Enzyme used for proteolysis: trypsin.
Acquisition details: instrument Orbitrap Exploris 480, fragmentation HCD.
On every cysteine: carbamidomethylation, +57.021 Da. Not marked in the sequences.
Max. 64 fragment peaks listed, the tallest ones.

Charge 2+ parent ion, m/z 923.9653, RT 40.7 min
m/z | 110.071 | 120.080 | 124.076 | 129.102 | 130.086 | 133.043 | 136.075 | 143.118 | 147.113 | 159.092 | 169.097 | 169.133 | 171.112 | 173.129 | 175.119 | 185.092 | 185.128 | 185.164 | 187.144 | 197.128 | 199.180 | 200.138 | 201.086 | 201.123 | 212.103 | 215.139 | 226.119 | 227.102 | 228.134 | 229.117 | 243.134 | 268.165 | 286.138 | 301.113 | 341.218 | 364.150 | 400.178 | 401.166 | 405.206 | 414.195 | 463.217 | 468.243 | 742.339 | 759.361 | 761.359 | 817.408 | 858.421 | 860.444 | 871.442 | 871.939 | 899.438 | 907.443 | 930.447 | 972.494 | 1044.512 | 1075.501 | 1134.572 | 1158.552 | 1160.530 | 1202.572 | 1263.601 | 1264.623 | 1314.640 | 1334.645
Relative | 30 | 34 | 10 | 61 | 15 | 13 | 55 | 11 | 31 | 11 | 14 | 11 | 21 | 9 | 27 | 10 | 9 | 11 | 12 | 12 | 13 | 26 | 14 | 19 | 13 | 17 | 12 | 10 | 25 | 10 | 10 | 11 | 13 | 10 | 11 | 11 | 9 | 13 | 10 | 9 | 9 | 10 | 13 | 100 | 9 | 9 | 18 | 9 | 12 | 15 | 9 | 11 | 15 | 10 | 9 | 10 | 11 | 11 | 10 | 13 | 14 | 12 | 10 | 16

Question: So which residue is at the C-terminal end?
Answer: The residue is lysine (K).

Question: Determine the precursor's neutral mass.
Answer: That works out to 1845.916 Da: (m/z − 1.00728) × 2.

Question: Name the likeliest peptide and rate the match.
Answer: VADNIAEYLVPQESGNK
Assignment confidence: very strong, 99%

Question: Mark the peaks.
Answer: 147.113 [y(1)+]; 405.206 [y(4)+]; 759.361 [y(7)+]; 858.421 [y(8)+]; 1134.572 [y(10)+]; 1263.601 [y(11)+]; 1334.645 [y(12)+]; 171.112 [b(2)+]; 286.138 [b(3)+]; 400.178 [b(4)+]; 129.102 [y(1)-H2O+]; 130.086 [y(1)-NH3+]; 742.339 [y(7)-NH3+]; 143.118 [a(2)+]; 301.113 [internal-ADN]; 364.150 [internal-AEY]; 414.195 [internal-ADNI]; 136.075 [immonium Y]

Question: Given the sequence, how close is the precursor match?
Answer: Calculated m/z: 923.9627; error: +2.8 ppm.

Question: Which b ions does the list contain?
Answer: b2, b3 and b4.